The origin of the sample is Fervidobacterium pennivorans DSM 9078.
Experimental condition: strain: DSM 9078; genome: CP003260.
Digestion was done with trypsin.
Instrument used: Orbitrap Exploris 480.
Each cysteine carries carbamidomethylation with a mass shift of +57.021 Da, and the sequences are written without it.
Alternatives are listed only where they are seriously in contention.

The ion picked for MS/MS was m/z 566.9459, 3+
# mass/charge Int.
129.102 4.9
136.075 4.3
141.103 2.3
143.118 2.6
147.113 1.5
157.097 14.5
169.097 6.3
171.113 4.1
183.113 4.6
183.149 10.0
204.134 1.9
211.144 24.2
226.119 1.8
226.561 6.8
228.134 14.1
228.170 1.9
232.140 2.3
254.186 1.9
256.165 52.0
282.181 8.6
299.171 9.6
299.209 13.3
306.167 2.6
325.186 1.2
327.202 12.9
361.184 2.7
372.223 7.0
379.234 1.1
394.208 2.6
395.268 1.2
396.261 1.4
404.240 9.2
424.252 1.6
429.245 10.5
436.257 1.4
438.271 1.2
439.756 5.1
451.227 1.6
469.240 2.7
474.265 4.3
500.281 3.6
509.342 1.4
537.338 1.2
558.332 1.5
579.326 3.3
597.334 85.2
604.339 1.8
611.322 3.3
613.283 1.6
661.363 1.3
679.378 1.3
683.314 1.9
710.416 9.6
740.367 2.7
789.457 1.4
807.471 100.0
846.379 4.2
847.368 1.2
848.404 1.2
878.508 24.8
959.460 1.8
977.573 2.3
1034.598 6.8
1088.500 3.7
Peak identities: 232.140 is y2 +GR, 361.184 is y3 +E, 474.265 is y4 +I, 611.322 is y5 +H, 306.167 is y5 2+, 740.367 is y6 +E, 683.314 is b5, 846.379 is b6 +Y, 959.460 is b7 +I, 1088.500 is b8 +E, 613.283 is b9 2+ +H, 136.075 is imm(Y)
Likeliest peptide: YFRSEYIEHIEGR 90%
Bonds covered: 7 of 12
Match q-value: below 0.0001
Protein match: NADH:ubiquinone oxidoreductase, NADH-binding (51 kD) subunit (Ferpe_0861, H9UBT2)
Protein's organism: Fervidobacterium pennivorans
Neutral mass: 1697.816 Da
Likely also present: VGVAPLPAGPAGK, 2+, precursor 567.34. Ions: 147.113 is y1, 157.097 is b2, 204.134 is y2, 256.165 is b3, 327.202 is b4, 372.223 is y4, 424.252 is b5, 429.245 is y5, 500.281 is y6, 537.338 is b6, 597.334 is y7, 710.416 is y8, 807.471 is y9, 878.508 is y10, 977.573 is y11, 1034.598 is y12